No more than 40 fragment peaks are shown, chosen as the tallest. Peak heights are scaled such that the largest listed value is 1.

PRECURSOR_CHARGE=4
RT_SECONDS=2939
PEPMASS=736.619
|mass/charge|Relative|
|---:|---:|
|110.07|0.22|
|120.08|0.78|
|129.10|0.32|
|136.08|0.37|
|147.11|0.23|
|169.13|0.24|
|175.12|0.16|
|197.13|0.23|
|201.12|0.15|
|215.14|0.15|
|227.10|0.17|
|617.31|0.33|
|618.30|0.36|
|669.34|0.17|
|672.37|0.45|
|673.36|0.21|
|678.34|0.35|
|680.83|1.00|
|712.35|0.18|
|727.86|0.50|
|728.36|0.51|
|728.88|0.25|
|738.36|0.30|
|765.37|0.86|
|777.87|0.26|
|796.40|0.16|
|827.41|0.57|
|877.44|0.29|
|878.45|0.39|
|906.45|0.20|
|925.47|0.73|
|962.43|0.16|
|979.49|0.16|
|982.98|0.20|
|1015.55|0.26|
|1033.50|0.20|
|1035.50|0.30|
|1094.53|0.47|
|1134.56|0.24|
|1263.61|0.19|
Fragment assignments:
Imm-H: 110.07
Imm-F: 120.08
y1-H2O+: 129.10
y1+: 147.11
int PV-CO: 169.13
int PV: 197.13
y2-NH3+: 201.12
int IT: 215.14
y17+++: 617.31
b5+: 618.30
y13++: 712.35
b6+: 765.37
y14++: 777.87
y15++: 827.41
b7+: 878.45
y17++: 925.47
b8+: 979.49
y18++: 982.98
y19++: 1033.50
b9+: 1094.53
Assignment: RFEQGFITDPVVMSPHHTVGDVFEAK
Chance of being right: 90%
Formula: C133H199N35O39S | Calculated mass: 2942.4385 Da | Share of listed intensity explained: 53% | Backbone bonds with an ion: 9 of 25 | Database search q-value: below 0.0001 | Measured neutral mass: 2942.447 Da | Order not fixed by the main ion series: R1-G5, P10-V11, S14-A25
Probable second peptide in the scan: IPEVEIDPEGTFK/2 at m/z 737.38, with y6+ 678.34, y8+ 906.45, y9+ 1035.50, y10+ 1134.56, y11+ 1263.61

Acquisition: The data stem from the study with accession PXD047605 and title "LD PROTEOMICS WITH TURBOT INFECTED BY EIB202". The sample material stems from Scophthalmus maximus. Recorded for this sample: material: liver lipid droplets; time: 48 hours post-injection; treatment: PBS injection (control). Digestion was done with trypsin. Mass spectrometer Q Exactive HF, fragmentation HCD.